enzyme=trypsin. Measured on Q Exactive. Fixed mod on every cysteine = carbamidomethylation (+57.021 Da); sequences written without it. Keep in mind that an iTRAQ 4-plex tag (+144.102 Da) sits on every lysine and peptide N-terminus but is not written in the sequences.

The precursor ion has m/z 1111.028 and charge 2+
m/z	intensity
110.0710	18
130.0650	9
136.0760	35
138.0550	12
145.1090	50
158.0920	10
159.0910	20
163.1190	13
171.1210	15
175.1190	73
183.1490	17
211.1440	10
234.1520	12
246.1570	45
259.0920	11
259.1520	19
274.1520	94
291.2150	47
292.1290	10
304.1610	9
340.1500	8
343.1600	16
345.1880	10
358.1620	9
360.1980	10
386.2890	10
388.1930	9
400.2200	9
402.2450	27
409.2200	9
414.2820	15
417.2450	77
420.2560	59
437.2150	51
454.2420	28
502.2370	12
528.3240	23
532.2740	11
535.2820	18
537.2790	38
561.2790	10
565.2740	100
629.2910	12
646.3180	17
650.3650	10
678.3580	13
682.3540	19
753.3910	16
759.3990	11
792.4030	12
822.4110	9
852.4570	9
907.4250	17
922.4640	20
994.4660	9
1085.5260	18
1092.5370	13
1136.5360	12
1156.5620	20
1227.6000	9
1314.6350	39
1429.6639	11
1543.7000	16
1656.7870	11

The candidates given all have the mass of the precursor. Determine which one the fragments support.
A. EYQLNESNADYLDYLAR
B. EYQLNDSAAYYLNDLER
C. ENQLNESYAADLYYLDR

Candidate B. How many b and y ions does each candidate match? 10 for A, 22 for B and 3 for C.

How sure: 99%
Marked peaks: 136.0760 imm(Y), 145.1090 intact tag, 158.0920 y1-NH3, 175.1190 y1, 246.1570 a1, 274.1520 b1, 292.1290 int YQ, 304.1610 y2, 340.1500 int DLE-H2O, 343.1600 int LND, 358.1620 int DLE, 400.2200 y3-NH3, 409.2200 a2, 417.2450 y3, 437.2150 b2, 532.2740 y4, 537.2790 a3, 565.2740 b3, 629.2910 y5-NH3, 646.3180 y5, 650.3650 a4, 678.3580 b4, 759.3990 y6, 792.4030 b5, 907.4250 b6, 922.4640 y7, 994.4660 b7, 1085.5260 y8, 1136.5360 b9, 1156.5620 y9, 1227.6000 y10, 1314.6350 y11, 1429.6639 y12, 1543.7000 y13, 1656.7870 y14